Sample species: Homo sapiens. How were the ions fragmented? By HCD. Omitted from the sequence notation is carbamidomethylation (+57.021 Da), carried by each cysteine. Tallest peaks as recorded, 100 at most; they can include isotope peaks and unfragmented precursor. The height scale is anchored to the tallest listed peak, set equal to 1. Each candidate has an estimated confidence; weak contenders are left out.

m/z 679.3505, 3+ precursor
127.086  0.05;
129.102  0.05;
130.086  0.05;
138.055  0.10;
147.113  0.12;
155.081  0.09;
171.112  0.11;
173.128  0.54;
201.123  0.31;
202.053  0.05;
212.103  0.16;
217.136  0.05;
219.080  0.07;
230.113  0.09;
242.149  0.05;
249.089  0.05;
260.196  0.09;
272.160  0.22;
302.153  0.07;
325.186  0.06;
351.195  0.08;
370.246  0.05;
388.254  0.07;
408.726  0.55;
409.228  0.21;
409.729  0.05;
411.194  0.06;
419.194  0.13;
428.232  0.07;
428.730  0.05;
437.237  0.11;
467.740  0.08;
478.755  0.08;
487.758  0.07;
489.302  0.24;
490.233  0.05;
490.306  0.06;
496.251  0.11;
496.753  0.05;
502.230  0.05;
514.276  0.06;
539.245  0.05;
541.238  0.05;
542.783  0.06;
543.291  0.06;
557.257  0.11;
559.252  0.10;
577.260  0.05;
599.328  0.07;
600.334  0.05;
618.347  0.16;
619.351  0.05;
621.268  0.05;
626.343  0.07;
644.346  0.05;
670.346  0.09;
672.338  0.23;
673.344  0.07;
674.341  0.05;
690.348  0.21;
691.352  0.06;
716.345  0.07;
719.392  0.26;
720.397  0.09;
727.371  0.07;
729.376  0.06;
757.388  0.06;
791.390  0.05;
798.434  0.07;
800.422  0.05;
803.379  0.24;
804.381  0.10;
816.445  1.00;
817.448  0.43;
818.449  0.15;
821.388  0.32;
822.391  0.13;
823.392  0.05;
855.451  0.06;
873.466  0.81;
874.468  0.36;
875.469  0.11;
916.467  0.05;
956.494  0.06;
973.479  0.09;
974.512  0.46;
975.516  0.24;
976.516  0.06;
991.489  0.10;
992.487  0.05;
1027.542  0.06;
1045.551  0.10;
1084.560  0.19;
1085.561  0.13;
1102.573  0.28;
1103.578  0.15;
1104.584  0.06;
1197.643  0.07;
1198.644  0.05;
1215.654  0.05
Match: SLAM(ox)TGLMLGATGPTETQIK, probability 0.99
Mods: oxidation on M4; Elemental formula: C86H150N22O30S2; Precursor mass error: -1.6 ppm; Matched intensity: 90%; Bonds covered: 17 of 19
Interpreted peaks: {"127.086": "internal GP-CO", "129.102": "y1-H2O", "130.086": "y1-NH3", "147.113": "y1", "155.081": "internal GP", "171.112": "internal GL", "173.128": "a2", "201.123": "b2", "212.103": "internal TQ-H2O", "219.080": "internal AM(ox)", "230.113": "internal TQ", "242.149": "internal QI", "249.089": "internal M(ox)T", "260.196": "y2", "272.160": "b3", "302.153": "internal GLM", "351.195": "y6-H2O²⁺", "370.246": "y3-H2O", "388.254": "y3", "408.726": "y7²⁺", "409.228": "y7²⁺ isotope", "409.729": "y7²⁺ 2nd isotope", "419.194": "b4", "428.232": "y8-H2O²⁺", "428.730": "y8-H2O²⁺ isotope", "437.237": "y8²⁺", "478.755": "y9-H2O²⁺", "487.758": "y9²⁺", "489.302": "y4", "490.306": "y4 isotope", "502.230": "b5-H2O", "514.276": "y10-H2O²⁺", "542.783": "y11-H2O²⁺", "557.257": "internal PTETQ", "559.252": "b6-H2O", "577.260": "b6", "599.328": "y12-H2O²⁺", "618.347": "y5", "619.351": "y5 isotope", "672.338": "b7-H2O", "673.344": "b7-H2O isotope", "674.341": "b7-H2O 2nd isotope", "690.348": "b7", "691.352": "b7 isotope", "719.392": "y6", "720.397": "y6 isotope", "757.388": "b8-CH4SO", "798.434": "y7-H2O", "800.422": "y16-H2O²⁺", "803.379": "b8-H2O", "804.381": "b8-H2O isotope", "816.445": "y7", "817.448": "y7 isotope", "818.449": "y7 2nd isotope", "821.388": "b8", "822.391": "b8 isotope", "823.392": "b8 2nd isotope", "855.451": "y8-H2O", "873.466": "y8", "874.468": "y8 isotope", "875.469": "y8 2nd isotope", "916.467": "b9-H2O", "956.494": "y9-H2O", "973.479": "b10-H2O", "974.512": "y9", "975.516": "y9 isotope", "976.516": "y9 2nd isotope", "991.489": "b10", "992.487": "b10 isotope", "1027.542": "y10-H2O", "1045.551": "y10", "1084.560": "y11-H2O", "1085.561": "y11-H2O isotope", "1102.573": "y11", "1103.578": "y11 isotope", "1104.584": "y11 2nd isotope", "1197.643": "y12-H2O", "1198.644": "y12-H2O isotope", "1215.654": "y12"}